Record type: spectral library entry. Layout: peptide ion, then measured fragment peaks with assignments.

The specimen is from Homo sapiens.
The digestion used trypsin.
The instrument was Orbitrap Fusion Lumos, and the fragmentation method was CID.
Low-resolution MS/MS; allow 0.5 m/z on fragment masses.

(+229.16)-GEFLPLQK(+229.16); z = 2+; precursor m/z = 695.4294
230.15:0.07
287.13:0.04 "b1+"
359.19:0.02 "y1-NH3+"
376.25:0.16 "y1+"
377.16:0.04 "y1+ 13C"
378.22:0.02
388.19:0.06 "a2+"
416.24:0.20 "b2+"
473.31:0.03
476.26:0.04
477.29:0.03
478.21:0.02
487.23:0.04 "y2-NH3+"
504.28:0.10 "y2+"
535.26:0.07 "a3+"
557.31:0.02
562.38:0.02
563.28:0.36 "b3+"
616.69:0.04
617.50:0.05 "y3+"
627.30:0.03
628.39:0.03
648.37:0.17 "a4+"
659.63:0.08
660.39:0.03
663.47:0.18
664.41:0.02
667.45:0.03
672.55:0.04
673.43:0.03
675.73:0.03
676.34:0.73 "b4+"
677.35:0.07 "b4+ 13C"
678.53:0.05
683.67:0.03
686.54:0.16 "prec-H2O++"
713.55:0.03
714.46:1.00 "y4+"
715.36:0.05 "y4+ 13C"
730.32:0.03
731.33:0.02
762.43:0.03
770.49:0.03
773.42:0.02 "b5+"
827.56:0.15 "y5+"
858.41:0.03
886.52:0.10 "b6+"
912.60:0.02
913.58:0.06
914.55:0.06
974.58:0.20 "y6+"
986.54:0.03 "a7+"
1014.57:0.13 "b7+"
1031.50:0.02
1032.58:0.05
1047.53:0.02
1103.60:0.03 "y7+"
1160.62:0.08
1214.70:0.03
1231.67:0.24
1232.66:0.24
1233.67:0.10
1234.62:0.17
1235.68:0.14
Probability: 99%